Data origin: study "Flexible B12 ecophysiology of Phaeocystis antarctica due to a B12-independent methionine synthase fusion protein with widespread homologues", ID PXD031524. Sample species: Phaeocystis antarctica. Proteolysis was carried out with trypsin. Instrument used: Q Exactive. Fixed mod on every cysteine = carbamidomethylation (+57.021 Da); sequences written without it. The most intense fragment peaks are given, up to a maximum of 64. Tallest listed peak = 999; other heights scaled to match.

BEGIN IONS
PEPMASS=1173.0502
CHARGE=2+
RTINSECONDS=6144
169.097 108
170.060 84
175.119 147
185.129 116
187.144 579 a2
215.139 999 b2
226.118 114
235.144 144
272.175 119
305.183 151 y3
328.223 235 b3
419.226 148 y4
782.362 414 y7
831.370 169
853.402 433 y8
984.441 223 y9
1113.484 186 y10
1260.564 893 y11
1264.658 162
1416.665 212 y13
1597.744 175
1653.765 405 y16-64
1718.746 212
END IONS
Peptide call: TIIWNGPM(+15.99)GVFEMASFENGTK, 99%
Mods: oxidation on M8 | Calculated mass: 2344.0868 Da | Error: -0.4 ppm | Bond coverage: 10 of 20 | Protein: Phosphoglycerate kinase (PANT1444_LOCUS7628, A0A7S0HER1) | Protein positions: 346-366 | Protein's organism: Phaeocystis antarctica